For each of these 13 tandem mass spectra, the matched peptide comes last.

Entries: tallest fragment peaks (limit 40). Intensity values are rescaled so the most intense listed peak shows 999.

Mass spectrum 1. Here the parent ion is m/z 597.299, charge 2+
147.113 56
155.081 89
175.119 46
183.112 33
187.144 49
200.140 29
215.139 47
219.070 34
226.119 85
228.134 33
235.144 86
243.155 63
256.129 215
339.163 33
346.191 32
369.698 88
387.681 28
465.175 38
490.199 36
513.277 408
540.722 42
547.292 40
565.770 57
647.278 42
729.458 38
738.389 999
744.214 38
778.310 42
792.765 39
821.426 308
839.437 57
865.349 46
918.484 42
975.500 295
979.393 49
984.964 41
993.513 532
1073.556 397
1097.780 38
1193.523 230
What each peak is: 155.08: PG internal, 175.12: y1, 226.12: PQ internal, 256.13: PGT internal, 369.70: y7²⁺, 513.28: y5, 738.39: y7, 821.43: y8-H2O, 839.44: y8, 975.50: y10-H2O, 993.51: y10
Peptide: EAPGTPQPPGSR
Posterior probability: 0.90
Close rivals: none close
Modified residues: none; Explained intensity: 64%; Source protein: NHS-like protein 3 (Nhsl3, A2A7S8); Residues the ladder does not order: E1-A2, P3-G4, P6-Q7, P8-S11

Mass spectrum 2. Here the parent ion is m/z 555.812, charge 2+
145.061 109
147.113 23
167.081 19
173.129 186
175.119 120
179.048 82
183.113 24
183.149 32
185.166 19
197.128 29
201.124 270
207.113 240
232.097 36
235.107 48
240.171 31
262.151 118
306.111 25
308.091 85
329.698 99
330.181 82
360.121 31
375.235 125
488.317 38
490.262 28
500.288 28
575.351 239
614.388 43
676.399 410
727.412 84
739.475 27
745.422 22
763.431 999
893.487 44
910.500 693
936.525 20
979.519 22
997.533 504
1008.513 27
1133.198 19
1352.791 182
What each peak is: 173.13: a2, 175.12: y1, 183.11: b2-H2O, 201.12: b2, 207.11: SF-CO internal, 235.11: SF internal, 262.15: y2, 329.70: y6-H2O²⁺, 330.18: b3-H2O, 375.24: y3, 488.32: y4, 490.26: y9-H2O²⁺, 575.35: y5, 676.40: y6, 745.42: y7-H2O, 763.43: y7, 910.50: y8, 979.52: y9-H2O, 997.53: y9
Peptide: LSFSTSLLSR
Posterior probability: 0.99
Close rivals: none close
Modified residues: none; Explained intensity: 81%; Source protein: Putative helicase MOV-10 (Mov10, P23249); Residues the ladder does not order: none

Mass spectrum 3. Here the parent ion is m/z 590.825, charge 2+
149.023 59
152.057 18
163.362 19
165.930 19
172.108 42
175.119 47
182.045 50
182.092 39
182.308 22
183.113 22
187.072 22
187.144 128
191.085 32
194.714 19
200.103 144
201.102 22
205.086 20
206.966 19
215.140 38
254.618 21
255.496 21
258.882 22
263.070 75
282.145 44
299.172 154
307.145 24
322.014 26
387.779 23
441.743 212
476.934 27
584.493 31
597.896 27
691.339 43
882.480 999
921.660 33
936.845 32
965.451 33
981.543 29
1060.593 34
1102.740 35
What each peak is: 172.11: a2, 175.12: y1, 182.09: b2-H2O, 200.10: b2, 282.15: b3-NH3, 299.17: b3, 441.74: y9²⁺, 882.48: y9, 981.54: y10
Peptide: QAVPGPSQAAVR
Posterior probability: 0.90
Close rivals: none close
Modified residues: none; Explained intensity: 63%; Source protein: DBF4-type zinc finger-containing protein 2 homolog (Zdbf2, Q5SS00); Residues the ladder does not order: Q1-A2, P4-V11

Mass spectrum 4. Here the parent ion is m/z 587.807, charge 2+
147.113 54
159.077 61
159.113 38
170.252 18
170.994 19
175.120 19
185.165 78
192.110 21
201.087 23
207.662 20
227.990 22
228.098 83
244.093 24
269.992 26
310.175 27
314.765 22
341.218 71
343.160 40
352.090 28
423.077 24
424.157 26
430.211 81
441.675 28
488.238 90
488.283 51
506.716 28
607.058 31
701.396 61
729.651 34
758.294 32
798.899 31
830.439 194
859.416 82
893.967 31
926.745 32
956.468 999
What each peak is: 147.11: y1, 159.08: b2, 228.10: b3-H2O, 488.28: y5, 701.40: y7, 830.44: y8
Peptide: ASSVENVNGGLK
Posterior probability: 0.90
Close rivals: none close
Modified residues: none; Explained intensity: 20%; Source protein: Mediator of RNA polymerase II transcription subunit 13 (Med13, Q5SWW4); Residues the ladder does not order: A1-S2, S3-V4, N6-V7, N8-L11

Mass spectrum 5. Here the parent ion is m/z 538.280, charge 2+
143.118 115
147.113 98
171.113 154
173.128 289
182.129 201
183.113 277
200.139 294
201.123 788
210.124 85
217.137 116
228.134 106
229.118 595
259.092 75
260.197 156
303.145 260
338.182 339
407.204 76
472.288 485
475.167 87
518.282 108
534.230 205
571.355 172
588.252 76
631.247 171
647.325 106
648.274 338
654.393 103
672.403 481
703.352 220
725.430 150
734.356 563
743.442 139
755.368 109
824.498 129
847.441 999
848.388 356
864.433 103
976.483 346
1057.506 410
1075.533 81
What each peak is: 147.11: y1, 201.12: a2, 229.12: b2, 260.20: y2, 475.17: SEEE internal, 518.28: y4, 647.33: y5, 734.36: y6, 847.44: y7, 976.48: y8
Peptide: VELSEEELK
Posterior probability: 0.99
Close rivals: none close
Modified residues: none; Explained intensity: 39%; Source protein: X-ray repair cross-complementing protein 6 (Xrcc6, P23475); Residues the ladder does not order: none

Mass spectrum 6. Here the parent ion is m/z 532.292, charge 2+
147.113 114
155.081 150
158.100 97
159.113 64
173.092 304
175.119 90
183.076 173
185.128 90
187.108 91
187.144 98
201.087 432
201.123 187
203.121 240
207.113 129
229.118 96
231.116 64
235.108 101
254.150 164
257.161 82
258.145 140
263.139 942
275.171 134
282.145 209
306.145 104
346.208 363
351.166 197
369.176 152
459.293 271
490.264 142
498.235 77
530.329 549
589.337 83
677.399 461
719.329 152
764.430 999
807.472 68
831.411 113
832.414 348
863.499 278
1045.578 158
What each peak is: 147.11: y1, 159.11: VS-CO internal, 173.09: a2, 183.08: b2-H2O, 185.13: AL internal, 187.11: VS internal, 201.09: b2, 207.11: SF-CO internal, 235.11: SF internal, 257.16: y2-H2O, 258.15: y2-NH3, 275.17: y2, 282.15: b3-H2O, 306.15: SFA internal, 346.21: y3, 369.18: b4-H2O, 459.29: y4, 530.33: y5, 677.40: y6, 764.43: y7, 863.50: y8
Peptide: EAVSFALAQK
Posterior probability: 0.99
Close rivals: none close
Modified residues: none; Explained intensity: 60%; Source protein: DNA-binding protein SMUBP-2 (Ighmbp2, P40694); Residues the ladder does not order: E1-A2

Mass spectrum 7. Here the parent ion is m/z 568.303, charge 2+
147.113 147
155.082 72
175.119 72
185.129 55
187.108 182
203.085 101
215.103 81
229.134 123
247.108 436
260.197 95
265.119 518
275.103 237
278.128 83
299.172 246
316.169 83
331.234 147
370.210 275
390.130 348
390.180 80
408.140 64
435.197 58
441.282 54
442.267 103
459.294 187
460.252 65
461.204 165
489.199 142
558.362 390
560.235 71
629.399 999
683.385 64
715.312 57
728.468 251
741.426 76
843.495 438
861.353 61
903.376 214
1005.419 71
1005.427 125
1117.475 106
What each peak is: 147.11: y1, 185.13: AI internal, 187.11: DV-CO internal, 215.10: DV internal, 260.20: y2, 265.12: a2, 275.10: b2-H2O, 299.17: AVQ internal, 331.23: y3, 370.21: AVQA internal, 390.13: b3-H2O, 408.14: b3, 441.28: y4-H2O, 442.27: y4-NH3, 459.29: y4, 489.20: b4-H2O, 558.36: y5, 560.24: b5-H2O, 629.40: y6, 728.47: y7, 843.50: y8
Peptide: EYDVAVQAIK
Posterior probability: 0.99
Close rivals: none close
Modified residues: none; Explained intensity: 70%; Source protein: Cohesin subunit SA-2 (Stag2, O35638); Residues the ladder does not order: E1-Y2

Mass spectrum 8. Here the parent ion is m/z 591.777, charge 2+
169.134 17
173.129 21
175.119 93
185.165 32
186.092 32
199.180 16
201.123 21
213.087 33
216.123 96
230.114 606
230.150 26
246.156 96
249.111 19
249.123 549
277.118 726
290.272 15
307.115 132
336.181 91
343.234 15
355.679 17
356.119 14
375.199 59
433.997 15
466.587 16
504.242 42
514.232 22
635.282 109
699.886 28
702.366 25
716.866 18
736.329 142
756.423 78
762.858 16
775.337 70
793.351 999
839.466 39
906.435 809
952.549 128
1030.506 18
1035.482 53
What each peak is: 175.12: y1, 246.16: y2, 249.12: a2, 277.12: b2, 375.20: y3, 504.24: y4, 635.28: y5, 736.33: y6, 775.34: y7-H2O, 793.35: y7, 906.44: y8, 1035.48: y9
Peptide: FEIGTMEEAR
Posterior probability: 0.99
Close rivals: none close
Modified residues: none; Explained intensity: 70%; Source protein: Gamma-taxilin (Txlng, Q8BHN1); Residues the ladder does not order: none

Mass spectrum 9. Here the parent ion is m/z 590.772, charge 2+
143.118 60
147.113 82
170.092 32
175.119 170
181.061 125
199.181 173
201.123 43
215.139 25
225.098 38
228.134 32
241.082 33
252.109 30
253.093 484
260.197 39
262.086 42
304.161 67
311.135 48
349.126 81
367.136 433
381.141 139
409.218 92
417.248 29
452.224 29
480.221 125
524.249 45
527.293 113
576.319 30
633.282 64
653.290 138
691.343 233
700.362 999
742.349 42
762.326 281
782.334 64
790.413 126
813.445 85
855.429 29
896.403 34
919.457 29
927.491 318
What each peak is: 147.11: y1, 262.09: b2, 576.32: y5, 691.34: y6, 790.41: y7, 919.46: y8
Peptide: NM(+15.99)EVDVQAMK
Posterior probability: 0.90
Close rivals: none close
Modified residues: oxidation on M2; Explained intensity: 11%; Source protein: Sphingosine-1-phosphate lyase 1 (Sgpl1, Q8R0X7); Residues the ladder does not order: N1-M2, V6-M9

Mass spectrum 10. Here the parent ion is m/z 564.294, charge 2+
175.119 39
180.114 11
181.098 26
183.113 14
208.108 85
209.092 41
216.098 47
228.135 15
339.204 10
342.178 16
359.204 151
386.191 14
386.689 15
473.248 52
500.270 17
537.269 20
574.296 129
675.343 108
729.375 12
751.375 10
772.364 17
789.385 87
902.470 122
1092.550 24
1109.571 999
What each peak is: 175.12: y1, 208.11: b2-H2O, 209.09: b2-NH3, 216.10: NT internal, 228.14: LN internal, 339.20: b3, 342.18: y3-NH3, 359.20: y3, 386.19: y7-H2O²⁺, 473.25: y4, 500.27: y9²⁺, 537.27: b5-NH3, 574.30: y5, 675.34: y6, 751.38: b7-H2O, 772.36: y7-NH3, 789.39: y7, 902.47: y8
Peptide: QPLNTTNPSR
Posterior probability: 0.99
Close rivals: none close
Modified residues: none; Explained intensity: 47%; Source protein: Microtubule-associated protein 1S (Map1s, Q8C052); Residues the ladder does not order: P8-S9

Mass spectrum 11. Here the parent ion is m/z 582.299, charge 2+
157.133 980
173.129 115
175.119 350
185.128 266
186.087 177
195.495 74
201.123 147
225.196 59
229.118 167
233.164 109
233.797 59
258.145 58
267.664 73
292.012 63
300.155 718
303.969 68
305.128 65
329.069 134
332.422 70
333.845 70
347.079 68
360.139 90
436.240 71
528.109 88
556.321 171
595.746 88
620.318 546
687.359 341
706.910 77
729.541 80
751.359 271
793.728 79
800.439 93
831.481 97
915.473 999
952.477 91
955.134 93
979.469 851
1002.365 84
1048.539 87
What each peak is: 157.13: a2, 175.12: y1, 185.13: b2, 186.09: NA internal, 201.12: ID-CO internal, 229.12: ID internal, 300.16: b3, 305.13: y2-NH3, 556.32: y5-CH4SO, 620.32: y5, 687.36: y6-CH4SO, 751.36: y6, 800.44: y7-CH4SO, 915.47: y8-CH4SO, 979.47: y8
Peptide: AIDLMNALM(+15.99)R
Posterior probability: 0.98
Close rivals: none close
Modified residues: oxidation on M9; Explained intensity: 75%; Source protein: Spermatid perinuclear RNA-binding protein (Strbp, Q91WM1); Residues the ladder does not order: A1-I2, N6-M9

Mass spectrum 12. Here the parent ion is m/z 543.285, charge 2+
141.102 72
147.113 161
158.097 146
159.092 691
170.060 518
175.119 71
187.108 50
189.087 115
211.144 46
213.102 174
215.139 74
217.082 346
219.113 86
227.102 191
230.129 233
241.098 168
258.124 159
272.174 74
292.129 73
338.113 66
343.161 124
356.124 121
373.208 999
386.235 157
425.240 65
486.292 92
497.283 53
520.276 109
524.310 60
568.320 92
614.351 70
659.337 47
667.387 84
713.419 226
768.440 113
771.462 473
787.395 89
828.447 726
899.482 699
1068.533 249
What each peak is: 147.11: y1, 159.09: immonium W, 211.14: LP internal, 227.10: PE internal, 230.13: a2, 258.12: b2, 343.16: DVQ internal, 373.21: y3, 486.29: y4, 614.35: y5, 713.42: y6, 828.45: y7, 899.48: y8
Peptide: WADVQLPEK
Posterior probability: 0.99
Close rivals: none close
Modified residues: none; Explained intensity: 54%; Source protein: Putative helicase MOV-10 (Mov10, P23249); Residues the ladder does not order: P7-E8

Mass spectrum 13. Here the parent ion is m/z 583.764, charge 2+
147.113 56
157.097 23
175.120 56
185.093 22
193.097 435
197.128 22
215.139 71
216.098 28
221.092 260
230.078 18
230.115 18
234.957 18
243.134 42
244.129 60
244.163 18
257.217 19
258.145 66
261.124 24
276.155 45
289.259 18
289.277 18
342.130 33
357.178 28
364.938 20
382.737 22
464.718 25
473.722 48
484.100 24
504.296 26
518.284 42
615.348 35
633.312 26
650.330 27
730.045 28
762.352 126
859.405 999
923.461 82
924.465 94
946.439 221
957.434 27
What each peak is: 147.11: y1, 157.10: SP-CO internal, 185.09: SP internal, 193.10: a2, 215.14: LE-CO internal, 221.09: b2, 243.13: LE internal, 258.15: y2-H2O, 276.16: y2, 342.13: PED internal, 464.72: y8-H2O²⁺, 473.72: y8²⁺, 518.28: y4, 633.31: y5, 762.35: y6, 859.41: y7, 946.44: y8
Peptide: GYSPEDLEEK
Posterior probability: 0.99
Close rivals: none close
Modified residues: none; Explained intensity: 78%; Source protein: Gem-associated protein 6 (Gemin6, Q9CX53); Residues the ladder does not order: G1-Y2, L7-E8

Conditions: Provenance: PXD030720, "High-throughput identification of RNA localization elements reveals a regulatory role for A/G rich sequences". The sample originates from Mus musculus. Desthiobiotinylated in vitro transcribed RNA probes on streptavidin beads incubated with differentiated CAD or N2a cell lysate; eluates TCA-precipitated, microwave-assisted trypsin digestion; nanoAcquity UPLC with Q Exactive, HCD; MaxQuant label-free. The proteins underwent trypsin digestion. The experiment used Q Exactive HF as its mass spectrometer. The peak lists were processed by MaxQuant, which moves fragments of known charge to their 1+ m/z.